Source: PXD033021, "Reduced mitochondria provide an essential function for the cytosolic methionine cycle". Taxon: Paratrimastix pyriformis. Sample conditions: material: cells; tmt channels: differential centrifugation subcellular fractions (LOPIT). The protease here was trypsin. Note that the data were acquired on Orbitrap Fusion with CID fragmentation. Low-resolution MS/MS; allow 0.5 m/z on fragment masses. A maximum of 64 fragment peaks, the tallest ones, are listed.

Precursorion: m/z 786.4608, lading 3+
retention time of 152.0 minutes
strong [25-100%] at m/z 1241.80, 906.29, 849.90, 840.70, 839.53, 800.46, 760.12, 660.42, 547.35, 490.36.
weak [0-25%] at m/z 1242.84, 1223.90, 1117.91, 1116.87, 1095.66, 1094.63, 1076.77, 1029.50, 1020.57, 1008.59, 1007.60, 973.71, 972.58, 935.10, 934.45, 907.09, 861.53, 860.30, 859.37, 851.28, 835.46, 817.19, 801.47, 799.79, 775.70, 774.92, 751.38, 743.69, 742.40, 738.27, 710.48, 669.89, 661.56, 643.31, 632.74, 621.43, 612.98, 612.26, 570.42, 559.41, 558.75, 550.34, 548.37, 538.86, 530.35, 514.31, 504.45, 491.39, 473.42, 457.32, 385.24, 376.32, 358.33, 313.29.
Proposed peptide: [TMT6plex]-VANPVEPASFPFIVIGNK[TMT6plex] 99%
Formula: C106[13C]8H179N23[15N]2O28 | Theoretical neutral mass: 2356.3560 Da | Error: +1.9 ppm | Cleavages seen: 12 of 17 | Taxon: Paratrimastix pyriformis | Neutral mass: 2356.361 Da | Residues the ladder does not order: V1-N3, P4-V5, P7-A8, F12-I13
Ions assigned:
- y1-H2O, 358.33
- y1, 376.32
- y2-NH3, 473.42
- y2, 490.36
- y2 13C, 491.39
- b3, 514.31
- y3-NH3, 530.35
- b9-H2O++, 538.86
- y3, 547.35
- y3 13C, 548.37
- b10++, 621.43
- y4, 660.42
- y4 13C, 661.56
- b11++, 669.89
- b5, 710.48
- y12++, 760.12
- b13++, 799.79
- b6, 839.53
- b6 13C, 840.70
- b14++, 849.90
- b15++, 906.29
- b8, 1007.60
- b9, 1094.63
- y8, 1116.87
- b10, 1241.80
- b10 13C, 1242.84